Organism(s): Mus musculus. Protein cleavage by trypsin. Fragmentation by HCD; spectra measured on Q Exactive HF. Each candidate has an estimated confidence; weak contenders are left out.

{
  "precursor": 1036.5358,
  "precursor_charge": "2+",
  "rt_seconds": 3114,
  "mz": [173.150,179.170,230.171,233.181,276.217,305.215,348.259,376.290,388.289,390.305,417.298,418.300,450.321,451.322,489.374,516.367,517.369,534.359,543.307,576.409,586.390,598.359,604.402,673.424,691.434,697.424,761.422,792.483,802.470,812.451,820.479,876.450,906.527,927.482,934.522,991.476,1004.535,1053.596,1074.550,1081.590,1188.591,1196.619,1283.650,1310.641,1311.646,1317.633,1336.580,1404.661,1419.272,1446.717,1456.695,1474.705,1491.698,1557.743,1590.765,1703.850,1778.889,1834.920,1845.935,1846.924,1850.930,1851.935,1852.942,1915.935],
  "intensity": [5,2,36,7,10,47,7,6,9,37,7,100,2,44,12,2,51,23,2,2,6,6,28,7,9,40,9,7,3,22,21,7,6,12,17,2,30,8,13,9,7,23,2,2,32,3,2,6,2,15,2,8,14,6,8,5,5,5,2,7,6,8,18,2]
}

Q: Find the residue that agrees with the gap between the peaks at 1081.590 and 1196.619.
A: Subtraction gives 115.029, which matches the residue mass of aspartate (D) (115.027).

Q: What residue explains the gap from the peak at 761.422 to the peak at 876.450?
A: Gap of 115.028 observed, consistent with residue mass 115.027 for aspartate (D).

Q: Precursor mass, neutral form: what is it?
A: (m/z − 1.00728) × 2 = 2071.057 Da.

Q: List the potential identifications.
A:
1. [TMTpro]-LVSSENFDDYM[Oxidation]K[TMTpro], 99%

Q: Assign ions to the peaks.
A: y1 451.322; y2 598.359; y3 761.422; y4 876.450; y5 991.476; b1 418.300; b2 517.369; b3 604.402; b4 691.434; b5 820.479; b6 934.522; b7 1081.590; b8 1196.619; b9 1311.646; b10 1474.705; y2-CH4SO 534.359; y3-CH4SO 697.424; y4-CH4SO 812.451; y5-CH4SO 927.482; y6-CH4SO 1074.550; y7-CH4SO 1188.591; y8-CH4SO 1317.633; y9-CH4SO 1404.661; y10-CH4SO 1491.698; y11-CH4SO 1590.765; b3-H2O 586.390; b4-H2O 673.424; b5-H2O 802.470; b10-H2O 1456.695; b11-CH4SO 1557.743; a1 390.305; a2 489.374; a3 576.409; a5 792.483; a6 906.527; a7 1053.596; a9 1283.650; a10 1446.717; precursor-CH4SO 2+ 1004.535; whole tag 305.215

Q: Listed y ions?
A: y1, y2, y3, y4 and y5.

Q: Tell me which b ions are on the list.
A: b1, b2, b3, b4, b5, b6, b7, b8, b9 and b10.

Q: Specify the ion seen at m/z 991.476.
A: The peak at m/z 991.476 comes from y5, that is, the last 5 residues (DDYMK), charge 1+.